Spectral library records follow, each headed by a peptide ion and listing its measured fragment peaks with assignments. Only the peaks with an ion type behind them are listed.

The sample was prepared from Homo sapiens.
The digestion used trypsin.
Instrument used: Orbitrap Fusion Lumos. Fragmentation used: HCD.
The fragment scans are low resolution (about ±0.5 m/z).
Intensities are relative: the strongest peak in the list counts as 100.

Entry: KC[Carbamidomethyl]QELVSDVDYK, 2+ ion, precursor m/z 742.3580
310.20(100) y2; 1174.50(65) b10; 129.08(62) y1-H2O; 726.26(51) y6; 1355.57(43) y11; 825.46(41) y7; 147.07(39) y1; 733.31(38) prec-H2O 2+
524.28(36) y4; 1175.50(32) b10 isotope; 758.34(32) b6; 289.06(31) b2; 960.43(31) b8; 938.41(31) y8; 136.02(29) Y immonium; 1067.57(29) y9
1195.57(28) y10; 425.22(28) y3; 1356.51(26) y11 isotope; 1196.57(23) y10 isotope; 417.15(19) b3; 1337.57(19) b11; 639.18(17) y5; 1178.57(16) y10-NH3
826.39(16) y7 isotope; 939.40(16) y8 isotope; 659.29(15) b5; 730.34(14) a6; 669.47(14) b11 2+ or y11-H2O 2+; 407.17(13) y3-H2O; 1059.47(13) b9; 1179.56(12) y10-NH3 isotope
1068.52(11) y9 isotope; 272.05(11) b2-NH3
Est. probability: 0.99

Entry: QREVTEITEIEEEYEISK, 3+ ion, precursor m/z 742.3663
1086.54(100) b9; 1026.49(98) y8; 1087.51(70) b9 isotope; 1027.44(68) y8 isotope; 856.49(64) b7; 897.40(56) y7; 1139.53(46) y9; 639.40(43) y5
234.29(42) y2; 898.43(39) y7 isotope; 479.53(38) b8 2+; 768.42(32) y6; 347.34(32) y3; 794.25(30) b13 2+; 957.47(27) b8; 476.37(26) y4
939.51(25) b8-H2O; 372.30(23) b6 2+; 534.80(23) b9-H2O 2+; 614.41(22) b5; 879.44(21) y7-H2O; 1268.54(21) y10; 1008.44(20) y8-H2O; 725.39(18) b6-H2O
544.09(17) b9 2+; 769.43(17) y6 isotope; 1269.55(17) y10 isotope; 1069.58(17) b9-NH3; 513.34(17) b4; 1199.59(17) b10
Est. probability: 0.99

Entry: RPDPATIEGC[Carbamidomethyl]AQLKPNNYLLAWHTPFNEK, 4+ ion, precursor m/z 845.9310
634.29(100) y5; 369.17(93) b3; 922.68(74) y15 2+; 932.09(70) b17 2+; 735.33(56) y6; 1013.68(48) b18 2+; 1070.15(46) b19 2+; 872.40(46) y7
1129.47(43) y9; 1058.40(42) y8; 635.30(39) y5 isotope; 1242.53(35) y10; 159.10(33) W immonium; 1243.54(33) y10 isotope; 873.41(32) y7 isotope; 986.57(32) y16 2+
751.26(30) b7 or b20 3+; 1059.46(30) y8 isotope; 1410.63(28) b13 isotope; 1296.52(27) b12; 621.57(27) b17 3+ or y10 2+; 1409.59(27) b13; 1130.50(27) y9 isotope; 638.26(25) b6
1162.54(24) b21 2+; 1168.48(24) b11; 370.15(24) b3 isotope; 937.42(23) b9; 254.13(23) b2; 1297.45(23) b12 isotope; 769.42(22) b14 2+; 1097.58(21) b10
Est. probability: 0.99